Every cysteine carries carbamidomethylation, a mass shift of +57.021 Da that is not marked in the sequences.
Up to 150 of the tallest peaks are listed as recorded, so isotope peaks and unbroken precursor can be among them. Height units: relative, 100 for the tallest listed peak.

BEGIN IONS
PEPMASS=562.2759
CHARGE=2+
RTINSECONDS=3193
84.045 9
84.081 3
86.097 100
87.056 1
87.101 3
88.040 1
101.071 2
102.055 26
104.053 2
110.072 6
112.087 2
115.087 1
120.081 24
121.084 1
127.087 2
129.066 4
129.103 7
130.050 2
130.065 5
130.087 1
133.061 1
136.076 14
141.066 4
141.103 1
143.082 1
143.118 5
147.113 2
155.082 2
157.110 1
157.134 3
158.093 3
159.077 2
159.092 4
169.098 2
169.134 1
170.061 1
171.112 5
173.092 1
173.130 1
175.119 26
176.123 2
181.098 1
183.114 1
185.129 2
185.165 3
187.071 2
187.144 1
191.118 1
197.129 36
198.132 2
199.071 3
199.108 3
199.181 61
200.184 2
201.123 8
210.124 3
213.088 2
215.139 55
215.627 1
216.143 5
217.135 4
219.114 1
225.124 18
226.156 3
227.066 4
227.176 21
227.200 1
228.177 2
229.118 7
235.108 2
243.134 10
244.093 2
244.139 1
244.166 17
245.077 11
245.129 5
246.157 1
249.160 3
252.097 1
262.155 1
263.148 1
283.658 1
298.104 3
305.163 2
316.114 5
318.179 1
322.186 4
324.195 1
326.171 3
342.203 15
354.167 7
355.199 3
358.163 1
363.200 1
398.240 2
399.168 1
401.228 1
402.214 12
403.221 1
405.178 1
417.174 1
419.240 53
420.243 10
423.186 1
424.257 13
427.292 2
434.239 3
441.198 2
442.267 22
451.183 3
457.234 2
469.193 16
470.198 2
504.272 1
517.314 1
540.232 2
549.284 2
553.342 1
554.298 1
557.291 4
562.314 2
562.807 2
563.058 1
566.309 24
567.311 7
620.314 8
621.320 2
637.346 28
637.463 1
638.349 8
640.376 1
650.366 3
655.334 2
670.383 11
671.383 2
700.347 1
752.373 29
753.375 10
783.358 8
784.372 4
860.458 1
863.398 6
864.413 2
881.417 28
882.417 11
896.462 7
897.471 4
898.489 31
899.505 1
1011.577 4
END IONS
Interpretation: ELEDAFPFR
How sure: 0.99
Molecular formula: C52H74N12O16 | Theoretical neutral mass: 1122.5346 Da | Error: +2.4 ppm | Matched intensity: 57% | Bond coverage: 7 of 8 | Protein match: Transcription-repair-coupling factor (mfd, Q0RCG4) | Species: Frankia alni | Residues whose order the peaks leave open: E1-L2
Interpreted peaks: 86.097 = imm. L/I, 215.139 = a2, 419.240 = y3, 752.373 = y6, 637.346 = y5, 881.417 = y7, 175.119 = y1, 102.055 = a1, 120.081 = imm. F, 566.309 = y4, 225.124 = b2-H2O, 469.193 = b4-H2O, 402.214 = y3-NH3, 245.077 = internal ED, 882.417 = y7 13C, 243.134 = b2, 420.243 = y3 13C, 753.375 = y6 13C, 84.045 = imm. E-H2O, 638.349 = y5 13C, 620.314 = y5-NH3, 567.311 = y4 13C, 354.167 = b3-H2O, 863.398 = y7-H2O, 316.114 = internal EDA, 245.129 = internal FP, 216.143 = a2 13C, 217.135 = internal FP-CO, 322.186 = y2, 227.066 = internal ED-H2O, 87.101 = imm. L/I 13C, 298.104 = internal EDA-H2O, 158.093 = y1-NH3, 470.198 = b4-H2O 13C, 112.087 = imm. R-NH3, 549.284 = y4-NH3, 621.320 = y5-NH3 13C, 540.232 = b5-H2O, 305.163 = y2-NH3, 176.123 = y1 13C, 159.077 = internal DA-CO, 187.071 = internal DA, 244.139 = b2 13C, 283.658 = y4^2+, 403.221 = y3-NH3 13C, 219.114 = internal AF, 157.110 = y1-H2O, 88.040 = imm. D, 401.228 = y3-H2O, 191.118 = internal AF-CO, 121.084 = imm. F 13C, 358.163 = internal LED

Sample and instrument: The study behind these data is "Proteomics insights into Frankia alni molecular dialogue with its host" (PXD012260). Material from Frankia alni ACN14a was analysed. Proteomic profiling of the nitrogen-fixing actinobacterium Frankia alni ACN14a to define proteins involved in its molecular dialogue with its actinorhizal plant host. Enzymatic digestion was performed using trypsin. Spectra from Q Exactive.